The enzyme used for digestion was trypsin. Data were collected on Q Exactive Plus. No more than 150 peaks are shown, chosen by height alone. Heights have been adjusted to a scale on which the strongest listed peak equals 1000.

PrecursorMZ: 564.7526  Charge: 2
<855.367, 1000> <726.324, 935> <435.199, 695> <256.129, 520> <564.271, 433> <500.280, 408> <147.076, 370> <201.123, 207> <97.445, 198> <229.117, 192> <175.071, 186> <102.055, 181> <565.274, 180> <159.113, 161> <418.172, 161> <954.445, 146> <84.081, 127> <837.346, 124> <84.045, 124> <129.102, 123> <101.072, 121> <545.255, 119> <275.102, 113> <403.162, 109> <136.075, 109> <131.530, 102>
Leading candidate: SSVEYQC(+57.02)QK
Posterior probability: 99%
Alternative assignments: n/a
Formula: C46H73N13O18S | Calculated monoisotopic mass: 1127.4917 Da | Precursor error: -1.0 ppm | Bond coverage: 4 of 8 | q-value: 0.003 | Measured neutral mass: 1127.491 Da | Cleavage: one end was not made by the enzyme | Residues whose order the peaks leave open: Y5-Q6, C7-K9
Annotated peaks:
435.20  y3
726.32  y5
855.37  y6
954.45  y7
175.07  b2
129.10  y1-H2O
418.17  y3-NH3
837.35  y6-H2O
256.13  b3-H2O
147.08  a2
201.12  internal VE-CO
229.12  internal VE
84.05  Imm-E-H2O
84.08  Imm-K-NH3
101.07  Imm-Q
102.06  Imm-E
136.08  Imm-Y